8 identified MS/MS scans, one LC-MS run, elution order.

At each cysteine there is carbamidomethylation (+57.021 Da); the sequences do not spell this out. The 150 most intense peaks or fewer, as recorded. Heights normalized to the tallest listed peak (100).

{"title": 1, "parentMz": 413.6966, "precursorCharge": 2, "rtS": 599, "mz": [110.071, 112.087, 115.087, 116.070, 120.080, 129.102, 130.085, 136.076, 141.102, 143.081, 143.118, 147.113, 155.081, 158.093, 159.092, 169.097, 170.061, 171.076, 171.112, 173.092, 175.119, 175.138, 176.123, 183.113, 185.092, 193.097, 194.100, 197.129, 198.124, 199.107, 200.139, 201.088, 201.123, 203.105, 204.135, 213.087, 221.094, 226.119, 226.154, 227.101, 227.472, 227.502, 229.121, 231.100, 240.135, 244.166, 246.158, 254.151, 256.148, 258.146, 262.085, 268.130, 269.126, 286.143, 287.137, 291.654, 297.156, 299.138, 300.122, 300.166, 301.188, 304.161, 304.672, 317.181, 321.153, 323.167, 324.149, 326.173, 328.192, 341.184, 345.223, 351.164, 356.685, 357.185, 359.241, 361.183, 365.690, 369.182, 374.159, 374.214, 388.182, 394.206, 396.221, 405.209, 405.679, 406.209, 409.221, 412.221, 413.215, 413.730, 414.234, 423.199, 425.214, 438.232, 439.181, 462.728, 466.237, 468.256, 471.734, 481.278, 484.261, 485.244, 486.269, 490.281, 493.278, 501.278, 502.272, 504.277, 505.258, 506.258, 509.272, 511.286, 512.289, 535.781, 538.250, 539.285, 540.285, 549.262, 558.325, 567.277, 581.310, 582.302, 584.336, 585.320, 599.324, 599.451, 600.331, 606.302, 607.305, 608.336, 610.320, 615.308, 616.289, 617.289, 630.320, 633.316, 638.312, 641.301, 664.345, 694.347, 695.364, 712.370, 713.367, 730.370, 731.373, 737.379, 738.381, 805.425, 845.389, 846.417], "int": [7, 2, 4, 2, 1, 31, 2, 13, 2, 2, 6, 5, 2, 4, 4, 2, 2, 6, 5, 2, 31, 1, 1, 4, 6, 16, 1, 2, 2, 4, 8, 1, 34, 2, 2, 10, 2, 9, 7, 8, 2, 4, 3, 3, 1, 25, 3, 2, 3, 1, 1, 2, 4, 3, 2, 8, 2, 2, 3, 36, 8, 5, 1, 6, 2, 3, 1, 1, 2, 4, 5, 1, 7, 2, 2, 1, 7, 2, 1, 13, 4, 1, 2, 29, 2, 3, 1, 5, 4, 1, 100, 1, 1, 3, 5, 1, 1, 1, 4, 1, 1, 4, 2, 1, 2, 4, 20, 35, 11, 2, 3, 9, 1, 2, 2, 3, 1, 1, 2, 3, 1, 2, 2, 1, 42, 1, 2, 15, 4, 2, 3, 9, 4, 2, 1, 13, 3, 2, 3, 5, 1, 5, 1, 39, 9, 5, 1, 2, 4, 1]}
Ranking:
* GYTCVAR [highly likely]
Labelled peaks: y1 175.12 | a2 193.10 | y5 606.30 | Y immonium 136.08 | y4 505.26 | y3 345.22 | y5 iso1 607.31 | y1-NH3 158.09 | y2 246.16 | b2 221.09 | y3-NH3 328.19 | y4 iso1 506.26 | R-NH3 immonium 112.09 | y1 iso1 176.12 | a2 iso1 194.10

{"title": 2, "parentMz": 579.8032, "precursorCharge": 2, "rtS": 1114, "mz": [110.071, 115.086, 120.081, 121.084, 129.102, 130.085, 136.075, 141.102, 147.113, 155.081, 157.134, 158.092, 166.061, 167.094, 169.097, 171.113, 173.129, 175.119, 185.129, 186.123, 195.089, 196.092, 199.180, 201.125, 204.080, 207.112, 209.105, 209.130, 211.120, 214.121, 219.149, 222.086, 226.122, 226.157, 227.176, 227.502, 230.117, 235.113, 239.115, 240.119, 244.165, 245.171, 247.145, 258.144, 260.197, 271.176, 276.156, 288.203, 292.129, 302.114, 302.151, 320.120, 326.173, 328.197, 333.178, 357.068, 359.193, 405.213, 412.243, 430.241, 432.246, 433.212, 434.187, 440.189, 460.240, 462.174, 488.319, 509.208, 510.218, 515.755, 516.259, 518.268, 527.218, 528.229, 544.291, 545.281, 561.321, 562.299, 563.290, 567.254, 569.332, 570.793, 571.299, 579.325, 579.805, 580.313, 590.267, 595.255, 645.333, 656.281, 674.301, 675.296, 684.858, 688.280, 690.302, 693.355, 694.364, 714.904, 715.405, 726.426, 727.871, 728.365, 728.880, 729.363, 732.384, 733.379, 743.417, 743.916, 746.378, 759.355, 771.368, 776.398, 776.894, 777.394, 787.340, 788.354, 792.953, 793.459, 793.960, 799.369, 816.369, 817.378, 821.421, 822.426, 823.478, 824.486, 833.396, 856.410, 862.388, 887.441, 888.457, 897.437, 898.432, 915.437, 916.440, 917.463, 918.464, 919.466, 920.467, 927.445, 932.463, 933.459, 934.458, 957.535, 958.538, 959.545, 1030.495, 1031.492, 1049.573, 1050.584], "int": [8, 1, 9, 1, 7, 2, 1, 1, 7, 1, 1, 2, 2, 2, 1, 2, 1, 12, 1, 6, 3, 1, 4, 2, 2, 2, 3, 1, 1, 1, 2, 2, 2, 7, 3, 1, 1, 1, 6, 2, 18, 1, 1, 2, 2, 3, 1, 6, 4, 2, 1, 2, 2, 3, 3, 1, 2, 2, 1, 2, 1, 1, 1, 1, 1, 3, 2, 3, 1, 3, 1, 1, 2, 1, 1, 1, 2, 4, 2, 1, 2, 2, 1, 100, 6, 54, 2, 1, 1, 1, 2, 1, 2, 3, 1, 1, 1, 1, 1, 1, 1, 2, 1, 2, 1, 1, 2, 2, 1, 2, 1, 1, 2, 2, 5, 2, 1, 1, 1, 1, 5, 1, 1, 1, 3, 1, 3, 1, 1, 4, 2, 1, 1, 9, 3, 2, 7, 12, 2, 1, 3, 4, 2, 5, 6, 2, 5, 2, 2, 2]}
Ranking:
* KPGFCPEVPK [almost certain]
Labelled peaks: y2 244.17 | F immonium 120.08 | b8 915.44 | y1-H2O 129.10 | y1 147.11 | b2 226.16 | p++ 579.81 | y9 1030.50 | b7 816.37 | a8 887.44 | y8 933.46 | int. PGFCPE 688.28 | b8 iso1 916.44 | y9++ 515.76 | y9 iso1 1031.49 | b5 590.27 | b4 430.24 | p-H2O++ 570.79 | int. PEV 326.17 | y8 iso1 934.46 | y5 569.33 | y1-NH3 130.09 | y9++ iso1 516.26 | int. PGF 302.15 | y2 iso1 245.17 | b7 iso1 817.38 | p-H2O++ iso1 571.30 | b2-NH3 209.13 | b8-H2O 897.44 | F immonium iso1 121.08

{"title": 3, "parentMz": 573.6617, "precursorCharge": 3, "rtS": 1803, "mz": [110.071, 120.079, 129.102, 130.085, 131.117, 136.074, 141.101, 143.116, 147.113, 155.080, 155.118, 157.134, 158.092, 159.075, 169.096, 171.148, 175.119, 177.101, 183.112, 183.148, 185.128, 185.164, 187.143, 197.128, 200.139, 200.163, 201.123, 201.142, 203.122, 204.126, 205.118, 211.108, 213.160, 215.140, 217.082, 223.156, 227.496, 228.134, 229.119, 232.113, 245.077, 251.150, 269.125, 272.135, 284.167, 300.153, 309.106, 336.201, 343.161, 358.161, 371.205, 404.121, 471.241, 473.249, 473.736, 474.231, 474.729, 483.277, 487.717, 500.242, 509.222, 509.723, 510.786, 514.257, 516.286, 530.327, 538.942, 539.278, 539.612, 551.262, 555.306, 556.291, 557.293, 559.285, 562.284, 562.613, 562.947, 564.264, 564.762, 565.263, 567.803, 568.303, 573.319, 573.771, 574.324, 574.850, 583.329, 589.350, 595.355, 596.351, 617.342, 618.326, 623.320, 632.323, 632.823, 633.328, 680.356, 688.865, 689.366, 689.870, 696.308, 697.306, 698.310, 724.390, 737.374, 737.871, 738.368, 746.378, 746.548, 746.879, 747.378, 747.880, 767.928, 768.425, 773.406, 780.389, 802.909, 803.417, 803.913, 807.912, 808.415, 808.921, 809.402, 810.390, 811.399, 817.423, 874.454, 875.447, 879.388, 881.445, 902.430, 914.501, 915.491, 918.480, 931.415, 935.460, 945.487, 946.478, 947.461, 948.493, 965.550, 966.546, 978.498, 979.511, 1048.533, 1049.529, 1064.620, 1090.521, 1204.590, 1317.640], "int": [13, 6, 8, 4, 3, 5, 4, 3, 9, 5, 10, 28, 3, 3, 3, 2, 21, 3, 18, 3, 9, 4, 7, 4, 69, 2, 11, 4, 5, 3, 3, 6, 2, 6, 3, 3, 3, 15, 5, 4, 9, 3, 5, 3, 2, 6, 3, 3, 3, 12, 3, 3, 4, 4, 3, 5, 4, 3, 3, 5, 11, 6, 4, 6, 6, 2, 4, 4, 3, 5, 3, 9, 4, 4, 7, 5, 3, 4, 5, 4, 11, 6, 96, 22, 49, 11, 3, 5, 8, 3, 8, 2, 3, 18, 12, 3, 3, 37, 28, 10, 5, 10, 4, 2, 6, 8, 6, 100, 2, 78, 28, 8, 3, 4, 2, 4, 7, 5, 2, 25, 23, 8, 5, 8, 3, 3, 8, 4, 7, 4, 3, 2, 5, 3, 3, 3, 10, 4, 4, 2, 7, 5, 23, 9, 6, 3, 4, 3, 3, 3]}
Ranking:
* ALDEILVNQKPTLHK [highly likely]
Labelled peaks: a2 157.13 | H immonium 110.07 | b2 185.13 | y1 147.11 | y5 595.36 | y1-H2O 129.10 | y8 965.55 | b3 300.15 | y10++ 589.35 | y8 iso1 966.55 | y9 1064.62 | y13++ iso1 768.43 | y1-NH3 130.09 | y13++ 767.93 | y8++ 483.28 | y2 284.17
Likely co-fragmented peptide: LCNECVAGSFHLSAR (3+, m/z 574.27): y1 175.12 | y5 583.33 | y8 874.45 | y9 945.49 | y11 1204.59

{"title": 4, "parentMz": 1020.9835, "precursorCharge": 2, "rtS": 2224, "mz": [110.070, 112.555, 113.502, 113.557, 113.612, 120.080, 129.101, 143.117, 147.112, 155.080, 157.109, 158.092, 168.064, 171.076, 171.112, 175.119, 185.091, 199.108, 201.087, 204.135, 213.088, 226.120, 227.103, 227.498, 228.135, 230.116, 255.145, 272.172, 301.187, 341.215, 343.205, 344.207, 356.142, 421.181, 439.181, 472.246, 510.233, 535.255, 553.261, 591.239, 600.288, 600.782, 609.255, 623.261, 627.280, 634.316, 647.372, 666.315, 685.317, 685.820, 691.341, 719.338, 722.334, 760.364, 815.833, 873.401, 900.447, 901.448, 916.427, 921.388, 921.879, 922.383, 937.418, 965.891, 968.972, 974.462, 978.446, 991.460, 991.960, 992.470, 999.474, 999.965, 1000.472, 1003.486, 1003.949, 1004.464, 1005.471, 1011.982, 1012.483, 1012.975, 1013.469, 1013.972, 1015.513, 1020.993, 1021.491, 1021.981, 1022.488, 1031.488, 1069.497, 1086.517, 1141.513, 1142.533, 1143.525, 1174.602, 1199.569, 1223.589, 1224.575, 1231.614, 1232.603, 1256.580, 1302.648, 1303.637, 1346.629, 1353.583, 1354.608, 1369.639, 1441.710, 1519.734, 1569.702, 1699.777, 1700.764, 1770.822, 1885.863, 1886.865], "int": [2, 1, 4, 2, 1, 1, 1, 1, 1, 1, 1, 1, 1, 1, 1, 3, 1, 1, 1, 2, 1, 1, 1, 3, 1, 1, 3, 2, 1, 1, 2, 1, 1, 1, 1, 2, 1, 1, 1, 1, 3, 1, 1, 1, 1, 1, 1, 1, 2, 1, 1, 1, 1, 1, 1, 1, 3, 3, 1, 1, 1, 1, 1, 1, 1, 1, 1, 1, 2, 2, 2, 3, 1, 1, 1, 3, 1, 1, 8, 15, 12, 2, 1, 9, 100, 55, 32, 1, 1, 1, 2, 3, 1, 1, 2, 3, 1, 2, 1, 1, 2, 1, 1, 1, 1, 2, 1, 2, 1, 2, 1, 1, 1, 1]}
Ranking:
* RPLGTYPDEYFTEEAPR [highly likely]
Labelled peaks: y8 1012.48 | y1 175.12 | y2-NH3 255.15 | b8 iso1 901.45 | b8 900.45 | y3 343.21 | y4 472.25 | y9 1141.51 | y6-NH3 685.32 | y2 272.17 | F immonium 120.08 | y1-H2O 157.11 | p-H2O++ 1011.98 | y11 1353.58 | b13 1569.70 | y1-NH3 158.09 | y3 iso1 344.21

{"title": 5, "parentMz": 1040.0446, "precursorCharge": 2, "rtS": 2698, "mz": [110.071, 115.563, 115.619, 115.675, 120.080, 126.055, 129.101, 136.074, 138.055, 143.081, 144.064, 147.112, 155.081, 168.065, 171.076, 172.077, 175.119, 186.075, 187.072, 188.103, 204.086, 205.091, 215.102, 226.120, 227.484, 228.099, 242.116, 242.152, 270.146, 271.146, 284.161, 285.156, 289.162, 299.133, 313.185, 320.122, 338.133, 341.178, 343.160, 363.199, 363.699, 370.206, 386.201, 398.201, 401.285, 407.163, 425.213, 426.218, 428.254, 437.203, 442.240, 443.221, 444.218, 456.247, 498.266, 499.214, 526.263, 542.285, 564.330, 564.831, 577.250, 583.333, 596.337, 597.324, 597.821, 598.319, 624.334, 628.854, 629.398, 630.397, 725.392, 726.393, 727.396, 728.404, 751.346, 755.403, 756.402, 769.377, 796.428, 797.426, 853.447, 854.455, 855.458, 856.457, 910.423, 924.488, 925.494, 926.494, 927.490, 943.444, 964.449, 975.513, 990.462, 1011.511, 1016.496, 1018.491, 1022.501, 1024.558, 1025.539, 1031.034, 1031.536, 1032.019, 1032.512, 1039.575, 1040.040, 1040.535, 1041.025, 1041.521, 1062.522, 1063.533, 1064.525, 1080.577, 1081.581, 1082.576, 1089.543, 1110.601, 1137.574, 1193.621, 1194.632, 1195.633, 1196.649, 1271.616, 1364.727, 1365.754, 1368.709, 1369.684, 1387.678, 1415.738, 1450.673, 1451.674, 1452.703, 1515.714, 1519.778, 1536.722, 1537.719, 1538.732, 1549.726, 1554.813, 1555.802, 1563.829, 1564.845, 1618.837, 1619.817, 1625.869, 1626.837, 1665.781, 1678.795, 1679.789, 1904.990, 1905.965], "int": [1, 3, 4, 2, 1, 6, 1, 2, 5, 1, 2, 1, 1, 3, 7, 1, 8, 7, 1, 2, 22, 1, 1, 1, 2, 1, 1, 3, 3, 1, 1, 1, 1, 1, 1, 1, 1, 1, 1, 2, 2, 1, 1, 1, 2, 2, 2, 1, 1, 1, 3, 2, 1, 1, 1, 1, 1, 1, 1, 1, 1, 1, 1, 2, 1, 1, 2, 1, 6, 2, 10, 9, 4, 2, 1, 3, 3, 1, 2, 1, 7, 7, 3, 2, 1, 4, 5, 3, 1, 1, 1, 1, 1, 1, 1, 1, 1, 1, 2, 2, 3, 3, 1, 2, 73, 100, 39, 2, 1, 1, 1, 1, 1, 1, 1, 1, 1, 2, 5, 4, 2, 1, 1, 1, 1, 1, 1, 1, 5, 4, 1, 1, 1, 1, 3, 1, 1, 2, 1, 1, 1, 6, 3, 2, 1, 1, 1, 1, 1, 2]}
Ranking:
* SSYVASVEENRIDVEILR [highly likely]
Labelled peaks: p++ iso1 1040.54 | p++ 1040.04 | y1 175.12 | y5 629.40 | b13 1450.67 | b13 iso1 1451.67 | p-H2O++ iso1 1031.54 | p-H2O++ 1031.03 | Y immonium 136.07 | y5 iso1 630.40 | y3 401.29 | y14-NH3 1625.87 | y13-NH3 1554.81 | b15 1678.80 | b3 338.13 | y9++ 564.33 | b3-H2O 320.12 | b15 iso1 1679.79 | b17 1904.99 | y11-NH3 1368.71 | y9++ iso1 564.83 | y10++ 628.85 | b14 1549.73 | b6-H2O 577.25 | b4 437.20

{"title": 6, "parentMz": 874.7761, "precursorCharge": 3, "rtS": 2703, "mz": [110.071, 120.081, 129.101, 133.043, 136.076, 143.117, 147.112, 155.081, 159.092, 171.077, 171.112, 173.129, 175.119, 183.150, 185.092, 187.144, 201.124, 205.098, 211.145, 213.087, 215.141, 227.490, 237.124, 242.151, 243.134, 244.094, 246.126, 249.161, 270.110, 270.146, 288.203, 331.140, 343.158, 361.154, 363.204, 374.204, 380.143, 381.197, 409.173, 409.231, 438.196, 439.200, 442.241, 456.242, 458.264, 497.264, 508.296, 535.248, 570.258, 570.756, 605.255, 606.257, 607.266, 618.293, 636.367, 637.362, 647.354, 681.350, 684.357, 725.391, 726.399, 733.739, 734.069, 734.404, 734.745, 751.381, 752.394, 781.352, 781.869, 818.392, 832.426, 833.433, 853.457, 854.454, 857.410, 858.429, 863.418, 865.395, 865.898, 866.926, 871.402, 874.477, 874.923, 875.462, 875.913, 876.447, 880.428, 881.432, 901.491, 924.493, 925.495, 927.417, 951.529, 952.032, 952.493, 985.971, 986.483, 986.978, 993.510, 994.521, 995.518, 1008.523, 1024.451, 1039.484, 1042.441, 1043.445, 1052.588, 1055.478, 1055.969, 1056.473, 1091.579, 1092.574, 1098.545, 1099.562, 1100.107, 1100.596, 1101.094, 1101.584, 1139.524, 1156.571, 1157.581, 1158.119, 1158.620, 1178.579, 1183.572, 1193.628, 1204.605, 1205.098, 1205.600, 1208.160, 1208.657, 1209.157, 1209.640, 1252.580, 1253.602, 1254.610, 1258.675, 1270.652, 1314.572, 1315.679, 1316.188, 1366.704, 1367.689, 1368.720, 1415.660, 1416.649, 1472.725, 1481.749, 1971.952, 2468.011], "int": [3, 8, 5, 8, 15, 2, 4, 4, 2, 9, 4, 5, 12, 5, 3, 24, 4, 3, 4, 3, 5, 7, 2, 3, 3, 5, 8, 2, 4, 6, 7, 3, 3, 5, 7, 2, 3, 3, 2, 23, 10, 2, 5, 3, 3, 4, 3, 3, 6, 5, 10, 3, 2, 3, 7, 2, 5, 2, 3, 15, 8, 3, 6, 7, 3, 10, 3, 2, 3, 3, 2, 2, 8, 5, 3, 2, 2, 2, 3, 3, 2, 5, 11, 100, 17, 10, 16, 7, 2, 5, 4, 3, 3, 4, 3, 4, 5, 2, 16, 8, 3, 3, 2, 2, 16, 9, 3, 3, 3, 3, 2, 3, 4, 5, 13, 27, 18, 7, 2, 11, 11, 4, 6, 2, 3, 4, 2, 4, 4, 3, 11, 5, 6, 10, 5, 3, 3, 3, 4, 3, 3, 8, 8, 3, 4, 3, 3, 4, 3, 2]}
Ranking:
* TIPDGPAPTYQDPLYLEDQVPHR [highly likely]
Labelled peaks: a2 187.14 | y3 409.23 | y8 993.51 | y7 880.43 | Y immonium 136.08 | y1 175.12 | y9 1156.57 | y9 iso1 1157.58 | int. PDGPA 438.20 | int. PTYQD 605.26 | y6 751.38 | y11 1366.70 | y8 iso1 994.52 | y7 iso1 881.43 | y5 636.37 | int. APT 270.15 | b2 215.14 | y19++ 1098.55 | y16++ 985.97 | int. PDG 270.11 | y21++ iso2 1205.60 | y8++ 497.26 | y21++ iso1 1205.10 | y12 1481.75 | y4 508.30 | H immonium 110.07 | y8 iso2 995.52 | int. PTYQD iso1 606.26 | int. PDGPAP 535.25 | int. PDGPA iso1 439.20 | y7-NH3 863.42 | b9-H2O 832.43 | b9-H2O iso1 833.43 | y21++ 1204.61

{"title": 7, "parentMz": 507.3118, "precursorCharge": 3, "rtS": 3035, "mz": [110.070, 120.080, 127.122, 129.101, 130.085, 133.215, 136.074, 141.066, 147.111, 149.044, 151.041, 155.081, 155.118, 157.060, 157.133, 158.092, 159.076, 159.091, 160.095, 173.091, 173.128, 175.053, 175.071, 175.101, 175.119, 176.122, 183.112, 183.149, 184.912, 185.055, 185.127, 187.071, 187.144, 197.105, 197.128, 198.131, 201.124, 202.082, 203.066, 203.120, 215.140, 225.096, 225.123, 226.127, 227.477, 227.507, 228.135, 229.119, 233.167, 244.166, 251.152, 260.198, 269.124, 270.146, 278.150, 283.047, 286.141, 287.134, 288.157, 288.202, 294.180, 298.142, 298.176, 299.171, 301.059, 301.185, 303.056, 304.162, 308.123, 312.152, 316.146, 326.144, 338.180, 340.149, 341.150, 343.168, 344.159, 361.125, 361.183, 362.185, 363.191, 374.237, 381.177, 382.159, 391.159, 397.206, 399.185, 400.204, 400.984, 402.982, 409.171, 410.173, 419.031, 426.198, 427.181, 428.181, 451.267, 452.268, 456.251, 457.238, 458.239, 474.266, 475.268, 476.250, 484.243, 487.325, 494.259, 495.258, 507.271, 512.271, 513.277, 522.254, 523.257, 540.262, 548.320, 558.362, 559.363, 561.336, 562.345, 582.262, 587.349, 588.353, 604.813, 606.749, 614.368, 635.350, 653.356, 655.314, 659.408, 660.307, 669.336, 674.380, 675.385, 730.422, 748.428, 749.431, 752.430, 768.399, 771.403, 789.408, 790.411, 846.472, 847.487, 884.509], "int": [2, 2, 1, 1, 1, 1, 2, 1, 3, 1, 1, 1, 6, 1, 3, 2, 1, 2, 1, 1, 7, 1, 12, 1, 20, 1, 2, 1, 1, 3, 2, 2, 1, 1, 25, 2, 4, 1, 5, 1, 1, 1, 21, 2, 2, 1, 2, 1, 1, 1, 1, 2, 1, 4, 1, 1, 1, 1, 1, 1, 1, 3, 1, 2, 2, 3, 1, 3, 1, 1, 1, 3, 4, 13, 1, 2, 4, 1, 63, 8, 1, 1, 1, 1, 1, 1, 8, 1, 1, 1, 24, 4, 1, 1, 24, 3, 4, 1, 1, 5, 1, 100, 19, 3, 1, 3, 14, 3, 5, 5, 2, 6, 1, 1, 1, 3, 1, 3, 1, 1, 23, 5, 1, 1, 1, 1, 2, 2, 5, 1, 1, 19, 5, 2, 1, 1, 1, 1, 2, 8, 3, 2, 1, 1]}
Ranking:
* LSHLPLSLTALNLK [highly likely]
Labelled peaks: a2 173.13 | y6 659.41 | b2 201.12 | b4 451.27 | b3 338.18 | y5 558.36 | y4 487.33 | y1 147.11 | H immonium 110.07 | b2-H2O 183.11 | y2 260.20 | b7-H2O 730.42 | y4++ 244.17 | y1-H2O 129.10 | b5 548.32 | b7 748.43 | y3 374.24 | y5 iso1 559.36 | b4 iso1 452.27 | b7 iso1 749.43 | y1-NH3 130.09

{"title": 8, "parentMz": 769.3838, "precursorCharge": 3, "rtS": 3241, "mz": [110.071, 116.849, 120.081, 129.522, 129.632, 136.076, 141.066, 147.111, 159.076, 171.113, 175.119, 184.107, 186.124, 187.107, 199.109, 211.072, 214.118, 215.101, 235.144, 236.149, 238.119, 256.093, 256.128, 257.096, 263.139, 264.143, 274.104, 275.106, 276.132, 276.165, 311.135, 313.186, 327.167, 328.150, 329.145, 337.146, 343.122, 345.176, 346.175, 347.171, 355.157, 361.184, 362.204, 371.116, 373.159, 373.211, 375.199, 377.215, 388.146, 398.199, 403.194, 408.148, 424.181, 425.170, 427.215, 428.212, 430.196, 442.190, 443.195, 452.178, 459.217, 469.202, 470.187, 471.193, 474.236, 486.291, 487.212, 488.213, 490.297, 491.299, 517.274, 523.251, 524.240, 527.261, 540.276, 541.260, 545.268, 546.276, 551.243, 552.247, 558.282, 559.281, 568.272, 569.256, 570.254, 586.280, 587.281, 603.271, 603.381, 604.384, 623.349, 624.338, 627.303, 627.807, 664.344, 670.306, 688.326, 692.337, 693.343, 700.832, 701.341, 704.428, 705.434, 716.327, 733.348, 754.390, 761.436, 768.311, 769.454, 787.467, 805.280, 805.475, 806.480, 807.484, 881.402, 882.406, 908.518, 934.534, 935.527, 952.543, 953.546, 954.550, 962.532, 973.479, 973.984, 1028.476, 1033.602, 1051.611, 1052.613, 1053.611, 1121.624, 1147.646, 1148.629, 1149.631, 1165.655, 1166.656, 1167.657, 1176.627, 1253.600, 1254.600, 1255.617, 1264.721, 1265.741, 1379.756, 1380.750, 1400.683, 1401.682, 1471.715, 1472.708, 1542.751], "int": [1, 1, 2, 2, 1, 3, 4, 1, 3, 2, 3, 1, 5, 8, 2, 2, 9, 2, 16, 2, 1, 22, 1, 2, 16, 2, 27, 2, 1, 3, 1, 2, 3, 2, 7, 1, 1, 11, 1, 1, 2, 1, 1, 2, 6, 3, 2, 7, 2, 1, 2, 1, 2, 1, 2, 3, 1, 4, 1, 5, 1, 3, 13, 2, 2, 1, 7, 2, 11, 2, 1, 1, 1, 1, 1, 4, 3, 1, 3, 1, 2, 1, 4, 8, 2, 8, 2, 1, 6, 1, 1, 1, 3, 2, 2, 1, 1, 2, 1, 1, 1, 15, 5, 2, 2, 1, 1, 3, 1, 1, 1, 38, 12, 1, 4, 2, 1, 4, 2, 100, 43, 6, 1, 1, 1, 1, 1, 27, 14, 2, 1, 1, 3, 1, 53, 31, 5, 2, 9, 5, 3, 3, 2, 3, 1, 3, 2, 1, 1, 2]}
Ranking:
* VYVPTGFAAFPCELMHLPEK [highly likely]
Labelled peaks: b2 263.14 | a2 235.14 | y10 1253.60 | y3++ 187.11 | y10 iso1 1254.60 | Y immonium 136.08 | y10++ 627.30 | y3 373.21 | y11 1400.68 | b2 iso1 264.14 | y11-NH3++ 692.34 | F immonium 120.08 | y11 iso1 1401.68 | a2 iso1 236.15 | y10++ iso1 627.81 | y13 1542.75 | y5 623.35 | y12 iso1 1472.71 | y12 1471.72 | y4 486.29 | y6 754.39 | y11++ 700.83 | H immonium 110.07 | b3 362.20 | y1 147.11

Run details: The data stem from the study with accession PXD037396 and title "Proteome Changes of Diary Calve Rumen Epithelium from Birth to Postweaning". This sample is of Bos taurus origin. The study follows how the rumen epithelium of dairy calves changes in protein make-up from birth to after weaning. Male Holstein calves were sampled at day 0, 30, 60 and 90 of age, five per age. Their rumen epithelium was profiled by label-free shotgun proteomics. The enzyme used for digestion was trypsin. MS2 spectra: HCD, acquired on Q Exactive HF.